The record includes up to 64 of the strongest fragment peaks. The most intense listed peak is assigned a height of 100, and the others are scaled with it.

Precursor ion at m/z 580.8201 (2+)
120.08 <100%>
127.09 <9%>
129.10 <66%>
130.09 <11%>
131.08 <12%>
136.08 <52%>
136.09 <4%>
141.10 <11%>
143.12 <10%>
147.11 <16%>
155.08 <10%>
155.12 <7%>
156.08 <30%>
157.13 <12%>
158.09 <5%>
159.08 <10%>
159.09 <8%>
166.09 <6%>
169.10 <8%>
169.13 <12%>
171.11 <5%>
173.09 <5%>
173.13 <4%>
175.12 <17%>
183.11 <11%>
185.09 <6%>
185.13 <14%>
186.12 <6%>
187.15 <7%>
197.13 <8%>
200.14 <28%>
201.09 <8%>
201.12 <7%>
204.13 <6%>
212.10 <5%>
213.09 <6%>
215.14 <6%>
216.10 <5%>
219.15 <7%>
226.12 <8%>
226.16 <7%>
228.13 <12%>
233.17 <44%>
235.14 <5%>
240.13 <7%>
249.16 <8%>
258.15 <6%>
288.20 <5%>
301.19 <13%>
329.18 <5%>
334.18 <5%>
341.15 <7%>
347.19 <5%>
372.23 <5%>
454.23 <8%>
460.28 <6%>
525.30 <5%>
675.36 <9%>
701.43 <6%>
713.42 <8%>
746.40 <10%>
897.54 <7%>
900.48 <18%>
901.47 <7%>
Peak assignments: 147.11 = y1 | 347.19 = y3 | 460.28 = y4 | 675.36 = y6 | 746.40 = y7 | 900.48 = y9 | 129.10 = y1-H2O | 130.09 = y1-NH3 | 258.15 = y2-H2O | 329.18 = y3-H2O | 233.17 = a2 | 226.12 = int GPA | 120.08 = imm(F)
Best match: FIGPASQLAEK
ID confidence: near certain, 99%
Modifications: none
Formula: C53H85N13O16
Precursor error: +1.7 ppm
Cleavages seen: 6 of 10
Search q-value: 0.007

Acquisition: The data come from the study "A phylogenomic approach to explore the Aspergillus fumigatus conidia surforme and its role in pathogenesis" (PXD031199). Digestion of the proteins employed trypsin. MS/MS acquired on Q Exactive HF.